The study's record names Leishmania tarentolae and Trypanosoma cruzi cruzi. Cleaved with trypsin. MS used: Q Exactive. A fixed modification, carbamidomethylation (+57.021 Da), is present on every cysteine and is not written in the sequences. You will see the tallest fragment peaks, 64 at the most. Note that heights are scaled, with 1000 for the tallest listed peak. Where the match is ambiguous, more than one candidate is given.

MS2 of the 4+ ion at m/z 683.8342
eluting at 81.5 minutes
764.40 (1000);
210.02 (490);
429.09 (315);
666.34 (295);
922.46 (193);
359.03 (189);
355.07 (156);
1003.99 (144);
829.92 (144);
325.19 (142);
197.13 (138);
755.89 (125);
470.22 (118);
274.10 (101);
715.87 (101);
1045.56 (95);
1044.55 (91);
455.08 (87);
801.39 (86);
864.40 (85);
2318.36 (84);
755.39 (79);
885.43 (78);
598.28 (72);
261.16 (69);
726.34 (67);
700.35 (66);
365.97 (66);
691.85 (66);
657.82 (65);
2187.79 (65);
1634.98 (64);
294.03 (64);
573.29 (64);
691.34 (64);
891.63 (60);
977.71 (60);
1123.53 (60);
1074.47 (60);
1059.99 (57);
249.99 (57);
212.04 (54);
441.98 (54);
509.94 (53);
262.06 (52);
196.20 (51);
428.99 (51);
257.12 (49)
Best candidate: SGEPVQQYGQMPVWTGPHRQHANK
ID confidence: confident, 99%
Mods: none
Formula: C119H178N38O35S
Precursor error: +1.4 ppm
Backbone bonds with an ion: 12 of 23
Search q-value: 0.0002
Stretches of unproven order: S1-E3, P4-V5, G9-Q10, G16-A22, N23-K24
Peak assignments: y13++ 764.40; y11++ 666.34; y16++ 922.46; y17++ 1003.99; y14++ 829.92; internal PVQ 325.19; internal PV 197.13; y13-NH3++ 755.89; b5 470.22; b3 274.10; y12++ 715.87; y9 isotope 1045.56; y9 1044.55; y13-H2O++ 755.39; y15-NH3++ 885.43; b6 598.28; y2 261.16; b7 726.34; y11-NH3++ 657.82; y10++ 573.29; b20-H2O++ 1123.53; b10 1074.47; b19-NH3++ 1059.99; y13+++ 509.94; internal QQ 257.12